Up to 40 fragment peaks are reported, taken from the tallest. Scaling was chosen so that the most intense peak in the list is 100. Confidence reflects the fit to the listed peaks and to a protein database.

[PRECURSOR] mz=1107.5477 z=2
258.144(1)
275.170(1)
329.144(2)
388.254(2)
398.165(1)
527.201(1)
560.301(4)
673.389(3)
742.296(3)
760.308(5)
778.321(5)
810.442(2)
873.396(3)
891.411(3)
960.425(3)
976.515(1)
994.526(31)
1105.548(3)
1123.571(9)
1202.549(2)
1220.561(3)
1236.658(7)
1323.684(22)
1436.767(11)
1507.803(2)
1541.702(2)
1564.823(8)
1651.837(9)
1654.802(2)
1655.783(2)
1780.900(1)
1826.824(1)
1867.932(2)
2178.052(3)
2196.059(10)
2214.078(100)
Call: SGTTSESGALSLEPSHIGDLQK
Certainty: 0.99
Also possible: none found
Monoisotopic mass: 2213.0812 Da
Error: -0.1 ppm
Matched intensity: 89%
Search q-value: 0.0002
Protein: FMR1-interacting protein NUFIP2 (NUFIP2, Q7Z417)
Protein positions: 582-603
Peak identities:
258.14	y(2)-NH3
275.17	y(2)
329.14	b(4)-H2O
388.25	y(3)
560.30	y(5)
673.39	y(6)
760.31	b(9)-H2O
778.32	b(9)
810.44	y(7)
873.40	b(10)-H2O
891.41	b(10)
960.43	b(11)-H2O
976.52	y(9)-H2O
994.53	y(9)
1105.55	y(10)-H2O
1123.57	y(10)
1202.55	b(13)-H2O
1220.56	b(13)
1236.66	y(11)
1323.68	y(12)
1436.77	y(13)
1507.80	y(14)
1541.70	b(16)
1564.82	y(15)
1654.80	b(17)
1780.90	y(17)
1826.82	b(19)
1867.93	y(18)
2214.08	prec

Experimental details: Species sampled: Homo sapiens. The sample: strain: HCT116; material: cells; treatment: doxorubicin and biotin; dose: doxorubicin 1 µM; biotin 50 µM; time: 24 h; medium: McCoy's 5A with dialyzed FBS; extract: streptavidin enrichment of biotinylated proteins. Digestion: trypsin. The data come from Q Exactive. Fragment m/z values are singly charged equivalents where a charge could be assigned, and as recorded otherwise.